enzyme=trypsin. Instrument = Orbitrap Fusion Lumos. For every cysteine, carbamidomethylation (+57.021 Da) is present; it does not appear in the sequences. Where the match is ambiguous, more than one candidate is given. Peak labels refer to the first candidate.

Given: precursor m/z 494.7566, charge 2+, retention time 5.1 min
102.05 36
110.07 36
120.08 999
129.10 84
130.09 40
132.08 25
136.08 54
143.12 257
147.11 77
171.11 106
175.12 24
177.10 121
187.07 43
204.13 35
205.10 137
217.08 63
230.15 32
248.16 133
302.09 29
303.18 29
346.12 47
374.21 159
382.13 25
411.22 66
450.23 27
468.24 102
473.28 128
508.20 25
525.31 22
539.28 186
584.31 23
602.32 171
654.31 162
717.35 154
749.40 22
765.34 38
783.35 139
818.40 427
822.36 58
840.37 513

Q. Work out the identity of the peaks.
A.
mz,ion
175.12,y1+ +R
303.18,y3+ +AG
374.21,y4+ +A
473.28,y5+ +V
602.32,y6+ +E
717.35,y7+ +D
818.40,y8+ +T
171.11,b2+ +AV
584.31,y6-H2O+
450.23,y9-H2O++
143.12,a2+
346.12,internal-TDE
102.05,immonium E

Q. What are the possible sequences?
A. AVTDEVAAGR, confident

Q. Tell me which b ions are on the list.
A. b2.